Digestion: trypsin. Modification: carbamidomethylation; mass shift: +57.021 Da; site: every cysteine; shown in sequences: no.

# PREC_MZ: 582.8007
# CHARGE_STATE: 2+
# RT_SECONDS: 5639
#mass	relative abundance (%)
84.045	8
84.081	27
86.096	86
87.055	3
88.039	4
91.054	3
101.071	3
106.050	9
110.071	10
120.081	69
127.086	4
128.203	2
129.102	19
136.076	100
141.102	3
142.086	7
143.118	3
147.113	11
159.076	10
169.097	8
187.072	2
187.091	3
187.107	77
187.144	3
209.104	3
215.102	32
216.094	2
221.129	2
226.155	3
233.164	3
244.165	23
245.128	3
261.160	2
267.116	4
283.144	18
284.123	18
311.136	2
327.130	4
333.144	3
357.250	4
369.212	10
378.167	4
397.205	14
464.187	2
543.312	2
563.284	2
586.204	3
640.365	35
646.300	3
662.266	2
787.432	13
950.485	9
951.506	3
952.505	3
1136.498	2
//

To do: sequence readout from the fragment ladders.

Precursor m/z 582.8007 at 2+ works out to 1163.587 Da neutral mass.

From a start of water plus a proton (19.018), the y ions read from the C-terminal end:
y1 147.113: +128.095 = K
y2 244.165: +97.052 = P
y3 357.250: +113.085 = L/I
y ion 543.312: +186.062 = possibly W, or A + D, or E + G (order not shown)
y ion 640.365: +97.053 = P
y ion 787.432: +147.067 = F
Delta mass, final y ion to intact peptide (MH+): 377.16 = a stretch of undetermined residues

b ladder from the N-terminus, baseline proton = 1.007:
b2 215.102: +214.095 = possibly D + V (order not shown)
b3 378.167: +163.065 = Y

Sequence with mass gaps: <gap 214.095>YFP<gap 186.062>LPK. L stands for leucine or isoleucine, which have the same mass.

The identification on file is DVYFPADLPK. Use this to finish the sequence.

Gap 214.095 -> DV (214.095)
Gap 186.062 -> AD (186.064)
Peptide mass: 1163.586 Da (calculated).

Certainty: very strong, 99%
Matched peaks:
m/z 136.076: Imm-Y
m/z 86.096: Imm-L/I
m/z 187.107: a2
m/z 120.081: Imm-F
m/z 640.365: y6
m/z 215.102: b2
m/z 84.081: Imm-K-17
m/z 244.165: y2
m/z 129.102: y1-18
m/z 284.123: internal PAD
m/z 283.144: internal YF-28
m/z 397.205: internal PADL
m/z 787.432: y7
m/z 147.113: y1
m/z 159.076: internal AD-28
m/z 169.097: internal PA
m/z 378.167: b3
m/z 357.250: y3
m/z 88.039: a1
m/z 141.102: internal PA-28
m/z 245.128: internal FP
m/z 226.155: y2-18
m/z 187.072: internal AD
m/z 311.136: internal YF
m/z 543.312: y5